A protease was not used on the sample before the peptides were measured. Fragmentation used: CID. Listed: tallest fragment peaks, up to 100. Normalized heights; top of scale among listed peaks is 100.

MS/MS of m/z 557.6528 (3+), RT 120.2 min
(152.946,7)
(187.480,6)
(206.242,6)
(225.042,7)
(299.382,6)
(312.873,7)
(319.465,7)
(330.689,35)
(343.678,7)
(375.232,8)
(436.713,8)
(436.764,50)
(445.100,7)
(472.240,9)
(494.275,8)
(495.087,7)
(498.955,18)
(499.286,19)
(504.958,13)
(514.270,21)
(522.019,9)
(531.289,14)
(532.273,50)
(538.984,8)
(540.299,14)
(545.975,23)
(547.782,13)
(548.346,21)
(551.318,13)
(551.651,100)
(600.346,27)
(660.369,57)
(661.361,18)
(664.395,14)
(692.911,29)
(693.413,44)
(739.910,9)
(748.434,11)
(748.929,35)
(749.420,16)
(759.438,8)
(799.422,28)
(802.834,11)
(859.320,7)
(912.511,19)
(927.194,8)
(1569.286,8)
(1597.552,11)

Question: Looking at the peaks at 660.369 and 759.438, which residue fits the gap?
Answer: A gap of 99.069 fits valine (V), residue mass 99.068.

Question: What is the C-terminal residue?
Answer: R = arginine.

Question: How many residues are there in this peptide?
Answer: 15 residues in total.

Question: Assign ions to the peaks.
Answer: y4 at 532.27 | y5 +K at 660.37 | y5^2+ at 330.69 | y6 +V at 759.44 | y7^2+ +L at 436.76 | y8^2+ +D at 494.28 | y10^2+ +IV at 600.35 | y11^2+ +K at 664.40 | y12^2+ +G at 692.91 | b8 at 799.42 | b9 +L at 912.51 | b14^2+ at 748.93 | y4-H2O at 514.27 | y13-NH3^2+ at 748.43 | b14-H2O^2+ at 739.91 | precursor-H2O^3+ at 551.65 | y12^2+ isotope at 693.41

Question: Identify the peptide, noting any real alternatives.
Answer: GTQGKIVDLVKELDR, probability 99%

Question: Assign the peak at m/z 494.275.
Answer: What appears at m/z 494.275 is y8^2+, namely the last 8 residues (DLVKELDR), charge 2+.

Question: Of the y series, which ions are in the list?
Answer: y4, y5, y6, y7, y8, y10, y11 and y12.

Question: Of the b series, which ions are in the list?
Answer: b8, b9 and b14.